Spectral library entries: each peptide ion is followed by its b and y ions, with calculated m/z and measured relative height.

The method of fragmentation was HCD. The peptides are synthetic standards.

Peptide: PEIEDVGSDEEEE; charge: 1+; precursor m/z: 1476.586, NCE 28
1. 227.10, 40 <b2>
2. 340.19, 42 <b3>
3. 469.23, 39 <b4>
4. 584.26, 100 <b5>
5. 683.32, 67 <b6>
6. 740.35, 25 <b7>
7. 827.38, 24 <b8>
8. 893.34, 30 <y8>
9. 942.41, 50 <b9>
10. 1071.45, 36 <b10>
11. 1200.49, 27 <b11>
12. 1329.53, 22 <b12>

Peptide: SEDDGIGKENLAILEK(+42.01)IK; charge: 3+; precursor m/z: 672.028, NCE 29
1. 147.11, 8 <y1>
2. 217.08, 43 <b2>
3. 260.20, 6 <y2>
4. 332.11, 13 <b3>
5. 336.72, 6 <y5(2+)>
6. 393.26, 5 <y6(2+)>
7. 430.30, 17 <y3>
8. 447.14, 8 <b4>
9. 504.16, 6 <b5>
10. 523.23, 10 <b10(2+)>
11. 559.34, 46 <y4>
12. 579.77, 15 <b11(2+)>
13. 615.29, 9 <b12(2+)>
14. 617.24, 8 <b6>
15. 670.91, 7 <y11(2+)>
16. 672.43, 100 <y5>
17. 674.26, 2 <b7>
18. 699.42, 40 <y12(2+)>
19. 755.96, 9 <y13(2+)>
20. 784.47, 32 <y14(2+)>
21. 785.51, 89 <y6>
22. 841.99, 26 <y15(2+)>
23. 856.55, 59 <y7>
24. 899.50, 88 <y16(2+)>
25. 931.40, 5 <b9>
26. 964.02, 2 <y17(2+)>
27. 969.63, 6 <y8>
28. 1045.44, 23 <b10>
29. 1083.68, 7 <y9>
30. 1158.53, 6 <b11>
31. 1212.72, 5 <y10>
32. 1229.56, 17 <b12>
33. 1342.65, 3 <b13>
34. 1397.84, 2 <y12>

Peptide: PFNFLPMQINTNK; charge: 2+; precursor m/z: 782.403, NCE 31
1. 147.11, 3 <y1>
2. 245.13, 14 <b2>
3. 261.16, 3 <y2>
4. 359.17, 32 <b3>
5. 362.20, 4 <y3>
6. 476.25, 11 <y4>
7. 506.24, 28 <b4>
8. 589.33, 7 <y5>
9. 619.32, 12 <b5>
10. 717.39, 5 <y6>
11. 848.43, 3 <y7>
12. 945.48, 100 <y8>
13. 1058.57, 20 <y9>
14. 1205.63, 6 <y10>
15. 1319.68, 12 <y11>
16. 1466.75, 2 <y12>

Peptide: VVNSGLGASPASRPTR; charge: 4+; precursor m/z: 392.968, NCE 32
1. 175.12, 14 <y1>
2. 199.14, 7 <b2>
3. 262.15, 13 <y7(3+)>
4. 291.16, 1 <y8(3+)>
5. 308.68, 2 <y5(2+)>
6. 313.19, 1 <b3>
7. 344.20, 12 <y6(2+)>
8. 373.22, 10 <y3>
9. 392.72, 100 <y7(2+)>
10. 436.24, 29 <y8(2+)>
11. 457.24, 6 <b5>
12. 471.76, 11 <y9(2+)>
13. 500.27, 57 <y10(2+)>
14. 556.81, 4 <y11(2+)>
15. 585.32, 5 <y12(2+)>
16. 627.35, 3 <b7>
17. 628.84, 3 <y13(2+)>
18. 784.44, 2 <y7>

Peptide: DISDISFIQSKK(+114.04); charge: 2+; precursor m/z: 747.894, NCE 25
1. 229.12, 29 <b2>
2. 261.16, 15 <y1>
3. 316.15, 15 <b3>
4. 389.25, 11 <y2>
5. 431.18, 67 <b4>
6. 476.28, 33 <y3>
7. 532.81, 4 <y8(2+)>
8. 544.26, 25 <b5>
9. 590.32, 4 <y9(2+)>
10. 604.34, 39 <y4>
11. 631.29, 13 <b6>
12. 633.84, 42 <y10(2+)>
13. 690.38, 4 <y11(2+)>
14. 717.43, 41 <y5>
15. 778.36, 10 <b7>
16. 864.49, 35 <y6>
17. 891.45, 10 <b8>
18. 951.53, 100 <y7>
19. 1019.50, 2 <b9>
20. 1064.61, 14 <y8>
21. 1106.54, 2 <b10>
22. 1179.64, 10 <y9>
23. 1234.63, 1 <b11>
24. 1266.67, 22 <y10>

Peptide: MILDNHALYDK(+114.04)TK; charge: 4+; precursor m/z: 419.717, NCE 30
1. 147.11, 41 <y1>
2. 245.13, 49 <b2>
3. 248.16, 78 <y2>
4. 362.68, 5 <b6(2+)>
5. 384.70, 5 <y5(2+)>
6. 398.19, 10 <b7(2+)>
7. 441.24, 3 <y6(2+)>
8. 490.30, 56 <y3>
9. 545.29, 51 <y8(2+)>
10. 602.31, 31 <y9(2+)>
11. 605.33, 69 <y4>
12. 659.82, 100 <y10(2+)>
13. 716.36, 60 <y11(2+)>
14. 724.34, 14 <b6>
15. 768.39, 54 <y5>
16. 795.38, 8 <b7>
17. 881.47, 38 <y6>
18. 908.47, 4 <b8>
19. 952.51, 36 <y7>
20. 1071.53, 3 <b9>
21. 1089.57, 3 <y8>

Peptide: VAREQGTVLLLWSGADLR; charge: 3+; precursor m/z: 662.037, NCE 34
1. 175.12, 12 <y1>
2. 288.20, 82 <y2>
3. 327.21, 2 <b3>
4. 371.70, 4 <b7(2+)>
5. 402.70, 2 <y7(2+)>
6. 403.23, 4 <y3>
7. 421.23, 14 <b8(2+)>
8. 456.26, 1 <b4>
9. 474.27, 4 <y4>
10. 477.77, 15 <b9(2+)>
11. 531.29, 43 <y5>
12. 534.31, 5 <b10(2+)>
13. 584.32, 2 <b5>
14. 618.32, 73 <y6>
15. 641.34, 2 <b6>
16. 683.90, 6 <b12(2+)>
17. 727.41, 2 <b13(2+)>
18. 742.38, 16 <b7>
19. 804.40, 100 <y7>
20. 841.45, 48 <b8>
21. 917.48, 39 <y8>
22. 954.54, 55 <b9>
23. 1030.57, 12 <y9>
24. 1067.62, 41 <b10>
25. 1143.65, 3 <y10>
26. 1180.70, 25 <b11>